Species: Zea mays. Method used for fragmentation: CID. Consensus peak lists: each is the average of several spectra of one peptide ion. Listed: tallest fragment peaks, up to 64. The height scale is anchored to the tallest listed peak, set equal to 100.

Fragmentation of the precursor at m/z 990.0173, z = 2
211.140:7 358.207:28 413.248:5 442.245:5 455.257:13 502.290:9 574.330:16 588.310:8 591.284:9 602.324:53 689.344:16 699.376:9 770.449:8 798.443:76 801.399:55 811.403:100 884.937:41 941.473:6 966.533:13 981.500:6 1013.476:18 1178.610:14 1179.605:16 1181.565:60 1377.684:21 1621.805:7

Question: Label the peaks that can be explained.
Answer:
* 502.290 = y4
* 801.399 = y7 +PSD
* 1013.476 = y9 +PD
* 1181.565 = y11 +PA
* 591.284 = y11^2
* 1377.684 = y13 +PV
* 689.344 = y13^2
* 1621.805 = y15 +PF
* 811.403 = y15^2
* 884.937 = y16^2 +F
* 941.473 = y17^2 +L
* 211.140 = b2 +PL
* 358.207 = b3 +F
* 455.257 = b4 +P
* 602.324 = b5 +F
* 699.376 = b6 +P
* 798.443 = b7 +V
* 966.533 = b9 +PA
* 1178.610 = b11 +PD
* 574.330 = a5
* 770.449 = a7
* 981.500 = parent-NH3^2
* 1179.605 = b11 iso1

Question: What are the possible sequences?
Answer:
  PLFPFPVPAPDPSDEVVR (99%)

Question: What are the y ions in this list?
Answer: y4, y7, y9, y11, y13, y15, y16 and y17.